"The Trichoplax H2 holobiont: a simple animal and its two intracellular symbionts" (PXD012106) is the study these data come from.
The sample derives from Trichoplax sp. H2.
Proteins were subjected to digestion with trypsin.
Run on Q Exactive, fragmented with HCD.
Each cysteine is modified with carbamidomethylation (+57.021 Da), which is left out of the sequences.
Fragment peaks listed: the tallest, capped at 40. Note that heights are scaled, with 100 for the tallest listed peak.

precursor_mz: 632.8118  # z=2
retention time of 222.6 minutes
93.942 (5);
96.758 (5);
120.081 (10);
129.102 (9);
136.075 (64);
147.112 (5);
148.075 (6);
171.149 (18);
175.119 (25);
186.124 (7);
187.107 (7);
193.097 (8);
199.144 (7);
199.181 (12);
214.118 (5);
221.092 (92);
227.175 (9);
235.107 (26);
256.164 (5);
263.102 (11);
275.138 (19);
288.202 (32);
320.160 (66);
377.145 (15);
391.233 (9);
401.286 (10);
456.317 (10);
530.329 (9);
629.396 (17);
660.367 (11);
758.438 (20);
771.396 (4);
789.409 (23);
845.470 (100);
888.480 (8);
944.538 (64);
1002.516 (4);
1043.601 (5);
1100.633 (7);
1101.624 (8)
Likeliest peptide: DFNVESAVDIR (confidence 99%)
PTMs: none | Calculated mass: 1263.6095 Da | Backbone bonds with an ion: 6 of 10 | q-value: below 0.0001 | Protein match: Thioredoxin domain-containing protein (TRIADDRAFT_60230, B3S7N1) | Protein positions: 831-841 | Order not fixed by the main ion series: D1-F2, S6-D9
Peak labels:
imm F: 120.081
y1: 175.119
a2: 235.107
b2: 263.102
y2: 288.202
b3: 377.145
y6: 660.367
y7-H2O: 771.396
y7: 789.409
y8: 888.480
y9: 1002.516
Looks chimeric with: YGVVSEVELLR, charge 2, m/z 632.35; its peaks: b2 221.092, b3 320.160, y3 401.286, y4 530.329, y5 629.396, y6 758.438, y7 845.470, y8 944.538, y9 1043.601, y10 1100.633